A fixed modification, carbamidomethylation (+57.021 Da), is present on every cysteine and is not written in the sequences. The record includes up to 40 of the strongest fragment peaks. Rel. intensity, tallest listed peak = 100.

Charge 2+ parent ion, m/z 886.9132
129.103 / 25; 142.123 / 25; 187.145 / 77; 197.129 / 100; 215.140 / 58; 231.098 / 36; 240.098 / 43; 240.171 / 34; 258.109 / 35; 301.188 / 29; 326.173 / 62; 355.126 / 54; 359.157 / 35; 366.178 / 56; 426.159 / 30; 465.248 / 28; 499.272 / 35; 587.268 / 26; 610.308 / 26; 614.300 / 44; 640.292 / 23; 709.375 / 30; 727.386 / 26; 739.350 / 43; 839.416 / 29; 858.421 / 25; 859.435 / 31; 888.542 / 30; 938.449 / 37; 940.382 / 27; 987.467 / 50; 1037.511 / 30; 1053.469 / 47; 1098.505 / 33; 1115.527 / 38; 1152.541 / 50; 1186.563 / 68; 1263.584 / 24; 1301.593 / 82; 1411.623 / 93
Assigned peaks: y4 (499.272) | y5 (614.300) | y6 (727.386) | y7 (858.421) | y8 (987.467) | y9 (1115.527) | y10 (1186.563) | y11 (1301.593) | b2 (215.140) | b5 (587.268) | b12 (1411.623) | y6-H2O (709.375) | y9-NH3 (1098.505) | b2-H2O (197.129) | b3-H2O (326.173) | b6-H2O (640.292) | a2 (187.145) | internal-TE (231.098) | internal-EQ-H2O (240.098) | internal-EQ (258.109) | internal-TEQ (359.157) | internal-IDH (366.178) | internal-DHLV (465.248)
Proposed peptides:
1. ITEQDAQEMIDHLVM, near certain, 99%
Modifications: none | Formula: C74H121N19O27S2 | Calculated monoisotopic mass: 1771.8121 Da | Precursor error: -0.1 ppm | Matched intensity: 66% | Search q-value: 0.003 | Peptide ends: one end was not made by the enzyme | Order taken from the database: I1-T2, E3-Q4, L13-M15

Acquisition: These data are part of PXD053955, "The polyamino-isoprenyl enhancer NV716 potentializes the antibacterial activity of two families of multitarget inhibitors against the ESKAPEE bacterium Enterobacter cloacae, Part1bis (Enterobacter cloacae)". Derived from Enterobacter cloacae. Experimental condition: strain: ATCC 23355; material: cell lysate; extract: streptavidin enrichment of click-labelled proteins. Digestion of the proteins employed trypsin. Run on Q Exactive Plus. Peaks come from MaxQuant's processed lists, in which most multiply charged fragments are given as 1+.